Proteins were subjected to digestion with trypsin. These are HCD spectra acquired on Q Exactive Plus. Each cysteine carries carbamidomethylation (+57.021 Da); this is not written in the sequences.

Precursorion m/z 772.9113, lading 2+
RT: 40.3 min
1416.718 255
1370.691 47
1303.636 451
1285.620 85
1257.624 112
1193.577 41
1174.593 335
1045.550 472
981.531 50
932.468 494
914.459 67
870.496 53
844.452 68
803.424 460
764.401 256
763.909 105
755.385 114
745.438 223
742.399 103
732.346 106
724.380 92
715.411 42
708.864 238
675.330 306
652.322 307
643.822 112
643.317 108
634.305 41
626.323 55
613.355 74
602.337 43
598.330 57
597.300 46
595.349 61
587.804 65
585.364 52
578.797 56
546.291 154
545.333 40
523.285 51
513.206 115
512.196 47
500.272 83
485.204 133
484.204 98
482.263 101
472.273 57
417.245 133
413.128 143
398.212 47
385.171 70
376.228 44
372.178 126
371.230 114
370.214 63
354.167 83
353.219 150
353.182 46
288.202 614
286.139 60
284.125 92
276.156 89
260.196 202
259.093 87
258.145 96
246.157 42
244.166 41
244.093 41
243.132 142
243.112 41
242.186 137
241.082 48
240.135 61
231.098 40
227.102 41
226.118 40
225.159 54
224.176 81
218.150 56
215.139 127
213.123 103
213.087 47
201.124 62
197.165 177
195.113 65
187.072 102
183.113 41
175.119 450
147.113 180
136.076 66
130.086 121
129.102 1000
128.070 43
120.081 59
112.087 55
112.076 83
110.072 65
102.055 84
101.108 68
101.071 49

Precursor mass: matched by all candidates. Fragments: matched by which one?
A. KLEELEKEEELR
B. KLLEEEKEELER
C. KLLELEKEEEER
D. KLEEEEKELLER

Candidate A. Count the b and y ions that match: 22 for A, 16 for B, 7 for C and 14 for D.

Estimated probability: 0.99
What each peak is: 175.119 [y1+] | 288.202 [y2+] | 417.245 [y3+] | 546.291 [y4+] | 675.330 [y5+] | 803.424 [y6+] | 932.468 [y7+] | 1045.550 [y8+] | 523.285 [y8++] | 1174.593 [y9+] | 587.804 [y9++] | 1303.636 [y10+] | 652.322 [y10++] | 1416.718 [y11+] | 708.864 [y11++] | 242.186 [b2+] | 371.230 [b3+] | 500.272 [b4+] | 613.355 [b5+] | 742.399 [b6+] | 870.496 [b7+] | 1257.624 [b10+] | 914.459 [y7-H2O+] | 578.797 [y9-H2O++] | 1285.620 [y10-H2O+] | 643.317 [y10-H2O++] | 224.176 [b2-H2O+] | 225.159 [b2-NH3+] | 353.219 [b3-H2O+] | 482.263 [b4-H2O+] | 595.349 [b5-H2O+] | 981.531 [b8-H2O+] | 101.108 [a1+] | 472.273 [a4+] | 585.364 [a5+] | 763.909 [p-H2O++] | 764.401 [p-NH3++] | 215.139 [int. LE-CO] | 231.098 [int. EE-CO] | 240.135 [int. EK-H2O] | 241.082 [int. EE-H2O] | 243.132 [int. LE] | 258.145 [int. EK] | 259.093 [int. EE] | 354.167 [int. LEE-H2O] | 372.178 [int. LEE] | 102.055 [imm. E] | 112.087 [imm. R-NH3] | 643.822 [y10-H2O++ iso1]